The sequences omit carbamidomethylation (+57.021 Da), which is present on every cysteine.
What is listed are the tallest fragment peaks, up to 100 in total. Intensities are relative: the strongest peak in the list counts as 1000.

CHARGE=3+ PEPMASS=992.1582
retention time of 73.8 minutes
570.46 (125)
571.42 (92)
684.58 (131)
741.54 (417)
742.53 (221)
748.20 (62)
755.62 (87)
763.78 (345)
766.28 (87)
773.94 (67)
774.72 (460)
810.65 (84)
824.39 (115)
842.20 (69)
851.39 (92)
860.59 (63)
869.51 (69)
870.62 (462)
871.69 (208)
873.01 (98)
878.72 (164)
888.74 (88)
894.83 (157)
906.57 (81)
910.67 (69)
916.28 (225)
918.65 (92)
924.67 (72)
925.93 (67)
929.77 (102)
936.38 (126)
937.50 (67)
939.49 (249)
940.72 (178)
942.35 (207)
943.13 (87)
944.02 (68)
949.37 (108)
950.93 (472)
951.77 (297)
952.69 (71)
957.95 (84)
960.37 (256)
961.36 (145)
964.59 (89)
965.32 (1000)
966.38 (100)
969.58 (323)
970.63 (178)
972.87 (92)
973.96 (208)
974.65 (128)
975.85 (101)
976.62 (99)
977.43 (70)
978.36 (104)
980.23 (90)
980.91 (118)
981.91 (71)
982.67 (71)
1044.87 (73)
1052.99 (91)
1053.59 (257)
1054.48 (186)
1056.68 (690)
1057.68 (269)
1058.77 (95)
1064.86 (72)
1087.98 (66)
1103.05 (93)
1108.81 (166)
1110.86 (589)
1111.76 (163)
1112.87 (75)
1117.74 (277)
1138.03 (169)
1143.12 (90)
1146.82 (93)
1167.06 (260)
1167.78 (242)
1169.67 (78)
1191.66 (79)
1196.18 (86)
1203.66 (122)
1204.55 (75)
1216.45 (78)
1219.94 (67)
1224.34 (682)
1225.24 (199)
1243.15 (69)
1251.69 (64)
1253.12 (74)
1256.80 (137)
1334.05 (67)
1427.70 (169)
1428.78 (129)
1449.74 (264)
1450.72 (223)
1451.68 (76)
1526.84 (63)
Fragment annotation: 1056.68 is y10; 1224.34 is y23^2; 1110.86 is y21^2; 950.93 is b17-H2O^2; 870.62 is y8; 741.54 is y7; 763.78 is y15^2; 969.58 is y9; 1117.74 is b20^2; 1057.68 is y10 isotope; 1449.74 is b12; 960.37 is b17^2; 1450.72 is b12 isotope; 742.53 is y7 isotope; 871.69 is y8 isotope; 970.63 is y9 isotope; 1108.81 is b20-H2O^2; 1256.80 is y12; 684.58 is y6; 570.46 is y5; 888.74 is y17^2; 755.62 is b6; 1169.67 is y11; 869.51 is b7; 773.94 is b13^2; 1251.69 is b23^2
Sequences that fit:
#1 LDLWNLNNDTEVPTASISVEGNPALNR plus a sodium ion in place of a proton (+21.982 Da), site not determined 90%
Organism: Mus musculus

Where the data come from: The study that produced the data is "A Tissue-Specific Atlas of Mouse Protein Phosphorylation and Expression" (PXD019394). This sample is of Mus musculus origin. Conditions of this sample: run type: fraction series; material: brain; extract: whole proteome, in-gel tryptic digest; fraction: 6. Protein digestion was performed with trypsin. The mass spectrometer used was LTQ Orbitrap, with CID as the fragmentation method. The fragment scans are low resolution (about ±0.5 m/z).